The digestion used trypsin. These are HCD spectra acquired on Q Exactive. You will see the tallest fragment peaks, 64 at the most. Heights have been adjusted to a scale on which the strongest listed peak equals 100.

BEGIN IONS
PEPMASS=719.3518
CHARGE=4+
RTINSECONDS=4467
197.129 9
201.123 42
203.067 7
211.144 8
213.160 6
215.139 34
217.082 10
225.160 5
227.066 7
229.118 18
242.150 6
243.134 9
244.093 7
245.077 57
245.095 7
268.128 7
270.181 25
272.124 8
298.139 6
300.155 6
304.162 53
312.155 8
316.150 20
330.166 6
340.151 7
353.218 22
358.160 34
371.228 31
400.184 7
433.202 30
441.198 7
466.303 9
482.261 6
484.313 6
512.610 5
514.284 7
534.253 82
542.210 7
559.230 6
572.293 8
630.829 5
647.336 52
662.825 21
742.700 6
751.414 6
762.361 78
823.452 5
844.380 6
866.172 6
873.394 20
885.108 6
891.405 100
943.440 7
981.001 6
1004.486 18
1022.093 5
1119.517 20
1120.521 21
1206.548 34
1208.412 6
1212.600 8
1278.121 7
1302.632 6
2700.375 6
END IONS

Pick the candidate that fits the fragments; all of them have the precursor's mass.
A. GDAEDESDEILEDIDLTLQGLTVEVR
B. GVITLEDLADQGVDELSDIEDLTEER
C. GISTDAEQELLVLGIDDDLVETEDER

Answer: B
Matched b and y ions: 1 for A, 13 for B and 1 for C.

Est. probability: 99%
Marked peaks: 891.405 (y7+) | 534.253 (y4+) | 762.361 (y6+) | 245.077 (int(ED)) | 304.162 (y2+) | 647.336 (y5+) | 201.123 (int(LS)) | 215.139 (int(IT)) | 358.160 (int(LED)) | 1206.548 (y10+) | 371.228 (b4+) | 433.202 (y3+) | 270.181 (b3+) | 353.218 (b4-H2O+) | 1120.521 (y9+ isotope) | 1119.517 (y9+) | 873.394 (y7-H2O+) | 316.150 (int(LSD)) | 229.118 (int(DL)) | 1004.486 (y8+) | 217.082 (int(ED-CO)) | 466.303 (b5-H2O+) | 197.129 (int(IT-H2O)) | 243.134 (int(LE)) | 1212.600 (b12+) | 312.155 (int(ELS-H2O)) | 272.124 (int(GVD)) | 400.184 (int(DQGV)) | 340.151 (int(LED-H2O)) | 227.066 (int(ED-H2O)) | 244.093 (int(DQ)) | 203.067 (int(SD)) | 330.166 (int(ELS)) | 484.313 (b5+) | 298.139 (int(LSD-H2O)) | 213.160 (int(VI)) | 300.155 (int(DLA)) | 823.452 (b8-H2O+)